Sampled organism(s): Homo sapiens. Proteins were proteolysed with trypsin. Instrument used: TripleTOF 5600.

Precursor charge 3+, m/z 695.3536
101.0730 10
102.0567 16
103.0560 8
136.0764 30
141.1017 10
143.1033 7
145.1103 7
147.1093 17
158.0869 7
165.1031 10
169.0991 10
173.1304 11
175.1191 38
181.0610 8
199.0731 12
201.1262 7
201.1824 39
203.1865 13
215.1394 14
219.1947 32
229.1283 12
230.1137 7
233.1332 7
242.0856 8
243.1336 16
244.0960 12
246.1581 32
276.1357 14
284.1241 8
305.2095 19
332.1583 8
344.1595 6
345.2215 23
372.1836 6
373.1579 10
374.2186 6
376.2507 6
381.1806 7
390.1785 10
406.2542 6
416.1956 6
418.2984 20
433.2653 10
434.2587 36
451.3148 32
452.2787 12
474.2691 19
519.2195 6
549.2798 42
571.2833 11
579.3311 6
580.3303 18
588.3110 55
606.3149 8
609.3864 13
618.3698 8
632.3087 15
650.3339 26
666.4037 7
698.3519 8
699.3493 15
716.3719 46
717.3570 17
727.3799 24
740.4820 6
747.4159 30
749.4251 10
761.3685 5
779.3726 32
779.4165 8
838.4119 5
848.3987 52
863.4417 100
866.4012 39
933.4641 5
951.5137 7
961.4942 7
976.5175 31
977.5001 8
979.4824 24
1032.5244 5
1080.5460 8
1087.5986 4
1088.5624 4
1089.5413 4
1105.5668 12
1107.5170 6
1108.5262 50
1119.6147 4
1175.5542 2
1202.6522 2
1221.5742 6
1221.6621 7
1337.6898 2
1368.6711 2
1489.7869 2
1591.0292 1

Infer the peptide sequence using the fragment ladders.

Charge 3+ and m/z 695.3536 put the neutral mass of the precursor at 2083.039 Da.

For the y series, read from the C-terminus and start from water plus a proton (19.018):
y1 175.1191: +156.1013 = R
y2 246.1581: +71.0390 = A
y3 345.2215: +99.0634 = V
y4 474.2691: +129.0476 = E
y5 588.3110: +114.0419 = N
y6 716.3719: +128.0609 = Q
y7 863.4417: +147.0698 = F
y8 976.5175: +113.0758 = L/I
y9 1105.5668: +129.0493 = E
What is left from the last y ion to MH+: 978.48 = a stretch of undetermined residues

The b series goes from the N-terminus, and its starting value is a proton (1.007):
b1 434.2587: +433.2514 = E with the terminal +304.21
b2 549.2798: +115.0211 = D
b3 650.3339: +101.0541 = T
b4 779.3726: +129.0387 = E
b5 866.4012: +87.0286 = S
b6 979.4824: +113.0812 = L/I
b7 1108.5262: +129.0438 = E
b9 1368.6711: +260.1449 = a gap (could be F + L/I, in either order)

Record: peptide [+304.2054]-EDTESLEIFQNEVAR, matched; mass 2083.038 Da, calculated. These steps cannot tell L from I.

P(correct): 99%
Peak labels: 175.1191 (y1), 246.1581 (y2), 345.2215 (y3), 474.2691 (y4), 588.3110 (y5), 716.3719 (y6), 863.4417 (y7), 976.5175 (y8), 1105.5668 (y9), 434.2587 (b1), 549.2798 (b2), 650.3339 (b3), 779.3726 (b4), 866.4012 (b5), 979.4824 (b6), 1108.5262 (b7), 1368.6711 (b9), 229.1283 (y2-NH3), 571.2833 (y5-NH3), 698.3519 (y6-H2O), 699.3493 (y6-NH3), 632.3087 (b3-H2O), 761.3685 (b4-H2O), 848.3987 (b5-H2O), 961.4942 (b6-H2O), 406.2542 (a1), 838.4119 (a5), 215.1394 (int LE-CO), 243.1336 (int LE), 276.1357 (int FQ), 390.1785 (int FQN), 519.2195 (int FQNE)